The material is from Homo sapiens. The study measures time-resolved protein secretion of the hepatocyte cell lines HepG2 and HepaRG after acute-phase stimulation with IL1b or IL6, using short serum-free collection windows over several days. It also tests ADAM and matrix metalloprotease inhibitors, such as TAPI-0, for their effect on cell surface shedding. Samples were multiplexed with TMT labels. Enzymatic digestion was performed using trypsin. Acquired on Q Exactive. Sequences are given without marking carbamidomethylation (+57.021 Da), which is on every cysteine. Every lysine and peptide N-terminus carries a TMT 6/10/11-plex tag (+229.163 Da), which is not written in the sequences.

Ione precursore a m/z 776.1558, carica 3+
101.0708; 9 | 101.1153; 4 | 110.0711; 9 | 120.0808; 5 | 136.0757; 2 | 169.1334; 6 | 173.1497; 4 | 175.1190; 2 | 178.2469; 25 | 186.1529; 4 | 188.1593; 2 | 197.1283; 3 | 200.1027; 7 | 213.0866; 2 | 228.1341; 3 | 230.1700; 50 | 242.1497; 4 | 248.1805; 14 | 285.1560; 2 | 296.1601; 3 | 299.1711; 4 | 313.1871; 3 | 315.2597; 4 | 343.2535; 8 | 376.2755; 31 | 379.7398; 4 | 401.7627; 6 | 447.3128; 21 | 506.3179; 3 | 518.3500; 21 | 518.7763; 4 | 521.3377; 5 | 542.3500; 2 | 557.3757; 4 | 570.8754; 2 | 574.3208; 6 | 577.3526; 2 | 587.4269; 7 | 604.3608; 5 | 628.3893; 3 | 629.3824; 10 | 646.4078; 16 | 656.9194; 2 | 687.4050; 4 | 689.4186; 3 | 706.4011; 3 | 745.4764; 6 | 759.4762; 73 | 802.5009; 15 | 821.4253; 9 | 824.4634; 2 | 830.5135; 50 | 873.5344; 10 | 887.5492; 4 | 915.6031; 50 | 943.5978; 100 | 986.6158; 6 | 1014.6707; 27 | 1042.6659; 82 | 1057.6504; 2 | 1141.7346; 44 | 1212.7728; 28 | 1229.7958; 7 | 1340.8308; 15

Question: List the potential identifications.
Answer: KGDALVVAQLAGVQAAK
Assignment confidence: 99%

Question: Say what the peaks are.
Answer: 101.0708 is Imm-Q, 200.1027 is internal AQ, 228.1341 is internal VQ, 230.1700 is whole tag, 242.1497 is internal QL, 285.1560 is internal GVQ, 299.1711 is internal VAQ, 313.1871 is internal AQL, 376.2755 is y1, 447.3128 is y2, 518.3500 is y3, 587.4269 is b1, 629.3824 is y4-NH3, 646.4078 is y4, 745.4764 is y5, 759.4762 is b3, 802.5009 is y6, 830.5135 is b4, 873.5344 is y7, 915.6031 is a5, 943.5978 is b5, 986.6158 is y8, 1014.6707 is a6, 1042.6659 is b6, 1141.7346 is b7, 1212.7728 is b8, 1340.8308 is b9

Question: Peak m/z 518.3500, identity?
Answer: You are looking at y3 at m/z 518.3500, which corresponds to the last 3 residues (AAK), charge 1+.